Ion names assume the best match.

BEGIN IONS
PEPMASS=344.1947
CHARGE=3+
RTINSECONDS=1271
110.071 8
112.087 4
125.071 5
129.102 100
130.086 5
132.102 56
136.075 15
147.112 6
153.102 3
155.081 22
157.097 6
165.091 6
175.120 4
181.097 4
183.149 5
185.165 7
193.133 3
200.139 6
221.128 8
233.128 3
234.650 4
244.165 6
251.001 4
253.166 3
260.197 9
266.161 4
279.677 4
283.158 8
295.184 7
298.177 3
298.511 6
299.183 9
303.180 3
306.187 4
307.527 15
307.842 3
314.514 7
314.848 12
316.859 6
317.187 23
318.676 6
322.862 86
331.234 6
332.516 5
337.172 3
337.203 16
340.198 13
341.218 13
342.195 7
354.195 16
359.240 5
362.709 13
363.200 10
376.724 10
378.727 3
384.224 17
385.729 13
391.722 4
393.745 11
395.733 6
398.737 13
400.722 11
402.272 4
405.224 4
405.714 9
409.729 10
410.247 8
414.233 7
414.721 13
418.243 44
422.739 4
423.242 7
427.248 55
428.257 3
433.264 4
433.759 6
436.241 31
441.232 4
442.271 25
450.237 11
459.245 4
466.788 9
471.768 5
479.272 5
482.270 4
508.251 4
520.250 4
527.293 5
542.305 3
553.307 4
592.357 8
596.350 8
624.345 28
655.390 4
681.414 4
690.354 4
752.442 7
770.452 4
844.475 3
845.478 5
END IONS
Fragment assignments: 132.102 (y1 +L) | 260.197 (y2 +K) | 331.234 (y3 +A) | 402.272 (y4 +A) | 337.203 (y6(2+) +RD) | 393.745 (y7(2+) +L) | 442.271 (y8(2+) +P) | 295.184 (y8(3+)) | 450.237 (b8(2+)) | 655.390 (y6-H2O) | 433.264 (y8-H2O(2+)) | 433.759 (y8-NH3(2+)) | 181.097 (b2-CH4SO) | 441.232 (b8-H2O(2+)) | 322.862 (p-CH4SO(3+)) | 112.087 (Imm-R-NH3)
Possible identities:
1. M[Oxidation]PLRDAAKL - fairly confident
Mods: oxidation on M1 | Calculated mass: 1029.5641 Da | Mass error: -1.8 ppm | Matched intensity: 24% | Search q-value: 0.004 | From protein: Zinc transporter ZIP3 (SLC39A3, Q9BRY0) | Position in protein: 224-232 | Protein's organism: Homo sapiens | Residues whose order the peaks leave open: R4-D5

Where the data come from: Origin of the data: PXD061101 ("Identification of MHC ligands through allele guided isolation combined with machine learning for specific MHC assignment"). Derived from Homo sapiens. Sample details: strain: LP-1; material: cell line MHC class I immunopeptides; extract: 50% acetonitrile C18 elution. The experiment did not involve protease digestion of the sample. Tandem mass spectra were obtained on Q Exactive by means of HCD fragmentation.